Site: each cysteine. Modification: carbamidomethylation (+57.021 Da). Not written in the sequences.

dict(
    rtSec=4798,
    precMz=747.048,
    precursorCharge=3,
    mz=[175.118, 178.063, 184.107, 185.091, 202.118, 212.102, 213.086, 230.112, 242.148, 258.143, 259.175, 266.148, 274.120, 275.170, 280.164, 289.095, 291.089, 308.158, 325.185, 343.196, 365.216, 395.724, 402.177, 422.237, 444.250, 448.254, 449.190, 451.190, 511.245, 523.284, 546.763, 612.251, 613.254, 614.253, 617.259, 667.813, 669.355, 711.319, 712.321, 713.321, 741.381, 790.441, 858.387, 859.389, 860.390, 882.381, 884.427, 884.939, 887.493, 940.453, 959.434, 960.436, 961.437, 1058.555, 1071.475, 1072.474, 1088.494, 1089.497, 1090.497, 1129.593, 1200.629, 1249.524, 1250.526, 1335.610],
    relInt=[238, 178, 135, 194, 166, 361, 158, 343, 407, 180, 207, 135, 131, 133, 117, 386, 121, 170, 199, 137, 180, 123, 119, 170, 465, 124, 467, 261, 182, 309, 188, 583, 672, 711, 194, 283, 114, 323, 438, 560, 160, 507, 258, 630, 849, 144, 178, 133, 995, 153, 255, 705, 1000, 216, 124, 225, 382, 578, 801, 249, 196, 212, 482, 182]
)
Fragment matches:
275.170: y2 +QK
422.237: y3 +F
523.284: y4 +T
790.441: y7 +PAV
395.724: y7²⁺
887.493: y8 +P
444.250: y8²⁺
1058.555: y10 +GN
1129.593: y11 +A
1200.629: y12 +A
884.939: y17²⁺
230.112: b2 +QT
343.196: b3 +I
258.143: y2-NH3
940.453: y18-NH3²⁺
212.102: b2-H2O
213.086: b2-NH3
325.185: b3-H2O
614.253: b5-NH3
884.427: b8-H2O
511.245: b9-H2O²⁺
546.763: b10-H2O²⁺
1335.610: b13-NH3
667.813: b13-H2O²⁺
202.118: a2
266.148: int PPA
365.216: int PPAV
402.177: int IQC
Candidate: QTIQCAVTHAAGNPPAVTFQK
Assignment confidence: 99%
Bond coverage: 11 of 20
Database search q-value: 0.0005
Source protein: Ig-like domain-containing protein (A0A671USN8)
Residues: 215-235
Organism: Sparus aurata
Residues the ladder does not order: Q1-T2, C5-H9, G12-N13, P15-V17, Q20-K21

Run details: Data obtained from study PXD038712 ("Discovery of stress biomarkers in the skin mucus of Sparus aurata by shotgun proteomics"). The sample analysed here came from Sparus aurata. Experimental condition: material: skin mucus; treatment: hypoxia. enzyme=trypsin. The mass spectrometer used for acquisition was Q Exactive.